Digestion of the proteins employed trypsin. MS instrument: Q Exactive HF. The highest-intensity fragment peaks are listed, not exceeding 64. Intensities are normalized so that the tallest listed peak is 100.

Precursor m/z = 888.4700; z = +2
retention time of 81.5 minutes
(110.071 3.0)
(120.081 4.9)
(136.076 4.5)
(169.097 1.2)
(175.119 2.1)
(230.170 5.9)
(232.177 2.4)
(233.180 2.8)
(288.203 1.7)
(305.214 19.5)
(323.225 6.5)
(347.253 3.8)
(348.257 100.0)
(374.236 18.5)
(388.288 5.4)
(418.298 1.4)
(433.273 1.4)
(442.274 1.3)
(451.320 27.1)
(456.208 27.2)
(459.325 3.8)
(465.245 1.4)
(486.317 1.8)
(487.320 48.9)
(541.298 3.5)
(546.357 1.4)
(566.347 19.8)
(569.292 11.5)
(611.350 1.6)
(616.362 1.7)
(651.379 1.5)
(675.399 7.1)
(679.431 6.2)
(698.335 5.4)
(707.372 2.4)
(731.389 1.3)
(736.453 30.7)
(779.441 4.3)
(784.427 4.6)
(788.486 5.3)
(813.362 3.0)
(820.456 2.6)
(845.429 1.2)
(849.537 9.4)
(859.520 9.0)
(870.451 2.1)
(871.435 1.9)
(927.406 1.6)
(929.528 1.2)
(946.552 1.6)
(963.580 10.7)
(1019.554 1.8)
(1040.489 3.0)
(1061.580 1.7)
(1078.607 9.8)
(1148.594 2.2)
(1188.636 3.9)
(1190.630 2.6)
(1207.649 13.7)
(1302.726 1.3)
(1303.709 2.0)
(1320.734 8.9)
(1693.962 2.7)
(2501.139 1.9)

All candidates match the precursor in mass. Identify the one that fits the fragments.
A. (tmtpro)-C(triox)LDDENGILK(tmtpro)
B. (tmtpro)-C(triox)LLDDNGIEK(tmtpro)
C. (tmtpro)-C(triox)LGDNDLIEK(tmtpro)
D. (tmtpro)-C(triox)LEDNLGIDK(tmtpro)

D, peptide (tmtpro)-C(triox)LEDNLGIDK(tmtpro). b and y ions that find a matching peak: 5 for A, 5 for B, 5 for C and 15 for D.

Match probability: 0.90
Interpreted peaks: 305.21: tag ion, 451.32: y1, 456.21: b1, 541.30: a2, 566.35: y2, 569.29: b2, 679.43: y3, 698.34: b3, 736.45: y4, 813.36: b4, 849.54: y5, 927.41: b5, 946.55: y6-NH3, 963.58: y6, 1040.49: b6, 1061.58: y7-NH3, 1078.61: y7, 1190.63: y8-NH3, 1207.65: y8, 1302.73: y9-H2O, 1303.71: y9-NH3, 1320.73: y9